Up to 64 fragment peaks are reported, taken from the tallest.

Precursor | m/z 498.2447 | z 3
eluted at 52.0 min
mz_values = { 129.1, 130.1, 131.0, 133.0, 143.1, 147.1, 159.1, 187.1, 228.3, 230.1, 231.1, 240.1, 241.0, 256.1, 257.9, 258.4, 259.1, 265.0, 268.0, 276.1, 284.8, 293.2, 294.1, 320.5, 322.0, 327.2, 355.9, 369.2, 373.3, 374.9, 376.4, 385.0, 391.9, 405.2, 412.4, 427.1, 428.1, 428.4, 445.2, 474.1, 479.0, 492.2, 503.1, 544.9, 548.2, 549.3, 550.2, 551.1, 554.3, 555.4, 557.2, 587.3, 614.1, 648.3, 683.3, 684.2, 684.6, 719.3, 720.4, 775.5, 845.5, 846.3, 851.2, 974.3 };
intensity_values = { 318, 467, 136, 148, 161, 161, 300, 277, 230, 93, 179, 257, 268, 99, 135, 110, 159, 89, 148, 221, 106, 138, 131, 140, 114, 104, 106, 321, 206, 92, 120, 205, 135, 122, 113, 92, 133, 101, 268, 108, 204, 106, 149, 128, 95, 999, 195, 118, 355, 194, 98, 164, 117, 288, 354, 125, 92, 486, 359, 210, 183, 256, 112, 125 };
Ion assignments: 147.1 (y1), 276.1 (y2), 405.2 (y3), 492.2 (y4), 549.3 (y5), 648.3 (y6), 719.3 (y7), 327.2 (b3), 845.5 (b7), 544.9 (b10 2+), 129.1 (y1-H2O), 130.1 (y1-NH3), 259.1 (y2-NH3), 159.1 (immonium W), 550.2 (y5 M+1)
Match: ARVTWC(+57.02)AVGSEEK
Confidence: very high, 99%
Alternative assignments: nothing close
Mods: carbamidomethylation on C6
Matched intensity: 34%
Backbone bonds with an ion: 8 of 12
Precursor neutral mass: 1491.712 Da
Order not shown by the fragments: A1-V3, T4-C6

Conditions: Source species: Mus musculus. Digested with trypsin. Fragments were measured at unit resolution, so match them within 0.5 m/z.